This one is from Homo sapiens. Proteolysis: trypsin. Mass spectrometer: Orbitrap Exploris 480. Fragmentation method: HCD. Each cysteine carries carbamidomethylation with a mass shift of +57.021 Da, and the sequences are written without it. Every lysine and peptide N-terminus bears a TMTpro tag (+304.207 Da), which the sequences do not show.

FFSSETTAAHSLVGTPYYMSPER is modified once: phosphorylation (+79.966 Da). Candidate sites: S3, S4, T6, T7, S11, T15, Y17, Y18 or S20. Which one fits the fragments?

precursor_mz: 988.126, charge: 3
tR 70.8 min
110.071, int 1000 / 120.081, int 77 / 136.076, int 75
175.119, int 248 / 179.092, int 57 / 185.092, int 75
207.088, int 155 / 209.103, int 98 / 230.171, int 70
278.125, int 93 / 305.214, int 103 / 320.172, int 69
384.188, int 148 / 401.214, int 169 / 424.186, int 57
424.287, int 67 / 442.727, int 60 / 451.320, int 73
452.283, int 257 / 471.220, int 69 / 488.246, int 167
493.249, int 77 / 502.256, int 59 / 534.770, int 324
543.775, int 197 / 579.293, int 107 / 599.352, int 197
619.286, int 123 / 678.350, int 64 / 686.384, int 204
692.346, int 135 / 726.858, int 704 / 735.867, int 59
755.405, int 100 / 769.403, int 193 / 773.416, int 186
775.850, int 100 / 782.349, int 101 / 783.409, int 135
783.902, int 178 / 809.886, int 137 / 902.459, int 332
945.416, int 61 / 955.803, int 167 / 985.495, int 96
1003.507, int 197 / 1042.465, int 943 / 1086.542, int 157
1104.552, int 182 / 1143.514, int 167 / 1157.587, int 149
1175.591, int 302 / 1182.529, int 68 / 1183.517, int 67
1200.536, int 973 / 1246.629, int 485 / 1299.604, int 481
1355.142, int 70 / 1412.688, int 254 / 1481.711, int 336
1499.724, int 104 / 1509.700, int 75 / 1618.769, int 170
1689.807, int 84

There is a fit between b7 at 1104.552, b8 at 1175.591 and b9 at 1246.629 and S11, and none between b7 at 1104.552, b8 at 1175.591 and b9 at 1246.629 and T7. Ion evidence (y10 at 1200.536, y11 at 1299.604 and y12 at 1412.688) fits S11, not T15. Compatible with b6 at 1003.507, b8 at 1175.591 and b9 at 1246.629: S11. Not compatible: T6. FFSSETTAAHS(ph)LVGTPYYMSPER, with S11 as the site.

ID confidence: high
Peak labels: 175.119: y1; 401.214: y3; 488.246: y4; 619.286: y5; 782.349: y6; 945.416: y7; 1042.465: y8; 1143.514: y9; 1200.536: y10; 1299.604: y11; 1412.688: y12; 452.283: b1; 599.352: b2; 686.384: b3; 773.416: b4; 902.459: b5; 1003.507: b6; 1104.552: b7; 1175.591: b8; 1246.629: b9; 692.346: b10++; 775.850: b11++; 384.188: y3-NH3; 471.220: y4-NH3; 1183.517: y10-NH3; 1481.711: y13-H3PO4; 1618.769: y14-H3PO4; 809.886: y14-H3PO4++; 1689.807: y15-H3PO4; 755.405: b4-H2O; 985.495: b6-H2O; 1086.542: b7-H2O; 1157.587: b8-H2O; 726.858: b11-H3PO4++; 424.287: a1; 185.092: internal SP; 209.103: internal AH; 424.186: internal PYY; 110.071: imm(H); 120.081: imm(F); 136.076: imm(Y); 305.214: cleaved tag